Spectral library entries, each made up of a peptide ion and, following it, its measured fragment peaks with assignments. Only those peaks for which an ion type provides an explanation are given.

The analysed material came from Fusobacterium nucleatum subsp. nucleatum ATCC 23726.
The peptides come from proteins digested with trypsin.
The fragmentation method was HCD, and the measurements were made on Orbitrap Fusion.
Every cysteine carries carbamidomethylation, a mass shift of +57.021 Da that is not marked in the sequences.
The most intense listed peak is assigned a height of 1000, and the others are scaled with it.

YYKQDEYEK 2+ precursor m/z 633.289
[
m/z 129.102 (I=708) "y1-H2O"
m/z 130.086 (I=170) "y1-NH3"
m/z 136.076 (I=1000) "Imm-Y"
m/z 147.113 (I=289) "y1"
m/z 244.093 (I=158) "int(QD)"
m/z 245.077 (I=88) "int(DE)"
m/z 257.161 (I=99) "int(KQ)"
m/z 258.145 (I=336) "y2-H2O"
m/z 276.156 (I=188) "y2"
m/z 299.139 (I=435) "a2"
m/z 373.136 (I=144) "int(QDE)"
m/z 439.219 (I=102) "y3"
m/z 470.225 (I=125) "y7 2+"
m/z 568.261 (I=100) "y4"
m/z 683.289 (I=138) "y5"
m/z 793.336 (I=129) "y6-H2O"
m/z 794.326 (I=157) "y6-NH3"
m/z 811.347 (I=227) "y6"
m/z 939.440 (I=281) "y7"
m/z 1102.501 (I=64) "y8"
]
ID confidence: high, 99%

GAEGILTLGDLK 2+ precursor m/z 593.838
[
m/z 129.066 (I=669) "b2"
m/z 129.102 (I=405) "y1-H2O"
m/z 130.086 (I=157) "y1-NH3"
m/z 147.113 (I=392) "y1"
m/z 187.072 (I=315) "int(EG)"
m/z 187.144 (I=339) "int(LT-CO)"
m/z 197.129 (I=363) "int(LT-H2O)"
m/z 215.139 (I=518) "int(LT)"
m/z 258.109 (I=195) "b3"
m/z 260.197 (I=880) "y2"
m/z 286.140 (I=289) "int(LGD)"
m/z 315.130 (I=333) "b4"
m/z 375.225 (I=169) "y3"
m/z 387.188 (I=261) "int(TLGD)"
m/z 432.246 (I=510) "y4"
m/z 545.330 (I=436) "y5"
m/z 646.378 (I=800) "y6"
m/z 759.462 (I=1000) "y7"
m/z 872.547 (I=144) "y8"
m/z 929.567 (I=372) "y9"
]
ID confidence: high, 99%